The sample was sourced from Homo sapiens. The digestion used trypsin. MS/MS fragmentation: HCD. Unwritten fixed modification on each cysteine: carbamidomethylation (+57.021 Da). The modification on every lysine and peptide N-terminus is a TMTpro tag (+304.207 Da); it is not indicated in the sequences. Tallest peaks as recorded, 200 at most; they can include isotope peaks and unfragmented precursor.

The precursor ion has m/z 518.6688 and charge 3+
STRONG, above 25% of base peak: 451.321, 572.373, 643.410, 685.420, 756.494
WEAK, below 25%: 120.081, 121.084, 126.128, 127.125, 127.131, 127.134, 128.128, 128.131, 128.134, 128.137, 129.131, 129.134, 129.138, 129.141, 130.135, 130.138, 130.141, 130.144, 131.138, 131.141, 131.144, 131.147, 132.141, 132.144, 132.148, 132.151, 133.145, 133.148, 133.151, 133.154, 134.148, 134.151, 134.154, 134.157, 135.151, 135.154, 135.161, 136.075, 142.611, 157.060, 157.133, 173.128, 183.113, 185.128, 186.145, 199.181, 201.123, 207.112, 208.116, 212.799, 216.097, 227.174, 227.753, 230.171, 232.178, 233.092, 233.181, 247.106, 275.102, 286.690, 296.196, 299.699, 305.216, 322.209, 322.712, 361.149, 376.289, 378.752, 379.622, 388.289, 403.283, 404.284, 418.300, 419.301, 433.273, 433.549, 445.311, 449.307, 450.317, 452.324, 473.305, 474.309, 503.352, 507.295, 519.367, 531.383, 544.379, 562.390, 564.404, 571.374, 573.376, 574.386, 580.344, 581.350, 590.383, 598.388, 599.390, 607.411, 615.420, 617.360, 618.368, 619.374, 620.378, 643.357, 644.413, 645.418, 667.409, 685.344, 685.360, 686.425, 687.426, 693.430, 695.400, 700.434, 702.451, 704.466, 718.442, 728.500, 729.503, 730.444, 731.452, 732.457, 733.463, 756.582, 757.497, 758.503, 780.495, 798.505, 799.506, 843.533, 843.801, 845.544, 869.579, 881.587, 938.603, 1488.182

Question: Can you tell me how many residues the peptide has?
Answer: Its length is 9 residues.

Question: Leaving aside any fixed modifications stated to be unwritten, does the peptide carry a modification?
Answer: No.

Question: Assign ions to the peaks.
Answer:
* 643.41 = b4
* 572.37 = b3
* 451.32 = y1
* 685.42 = y3
* 756.49 = b5
* 644.41 = b4 13C
* 473.31 = b2
* 598.39 = y2
* 120.08 = F immonium
* 573.38 = b3 13C
* 757.50 = b5 13C
* 686.43 = y3 13C
* 128.13 = tag reporter
* 129.14 = tag reporter
* 130.14 = tag reporter
* 129.13 = tag reporter
* 131.15 = tag reporter
* 130.14 = tag reporter
* 134.15 = tag reporter
* 135.16 = tag reporter
* 128.14 = tag reporter
* 131.14 = tag reporter
* 132.14 = tag reporter
* 798.51 = y4
* 128.13 = tag reporter
* 127.13 = tag reporter
* 133.15 = tag reporter
* 127.13 = tag reporter
* 132.14 = tag reporter
* 133.15 = tag reporter
* 130.14 = tag reporter
* 133.15 = tag reporter
* 305.22 = cleaved tag
* 132.15 = tag reporter
* 134.15 = tag reporter
* 132.15 = tag reporter
* 134.16 = tag reporter
* 131.14 = tag reporter
* 129.14 = tag reporter
* 452.32 = y1 13C
* 130.14 = tag reporter
* 126.13 = tag reporter
* 128.13 = tag reporter
* 135.15 = tag reporter
* 135.15 = tag reporter
* 134.15 = tag reporter
* 544.38 = a3
* 129.13 = tag reporter
* 127.13 = tag reporter
* 599.39 = y2 13C
* 131.14 = tag reporter
* 474.31 = b2 13C
* 157.13 = AI-CO internal
* 133.15 = tag reporter
* 445.31 = a2
* 799.51 = y4 13C
* 728.50 = a5
* 199.18 = IL-CO internal
* 173.13 = LS-CO internal
* 201.12 = LS internal
* 299.70 = y2^2+
* 938.60 = b7-H2O
* 667.41 = y3-H2O
* 645.42 = b4 13C2
* 227.17 = IL internal
* 185.13 = AI internal
* 758.50 = b5 13C2
* 121.08 = F immonium 13C
* 687.43 = y3 13C2
* 780.50 = y4-H2O
* 183.11 = LS-H2O internal
* 729.50 = a5 13C
* 869.58 = b6

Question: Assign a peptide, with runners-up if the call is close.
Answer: {"PAVAILSFK": "99%"}

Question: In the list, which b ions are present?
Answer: b2, b3, b4, b5 and b6.

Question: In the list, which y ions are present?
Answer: y1, y2, y3 and y4.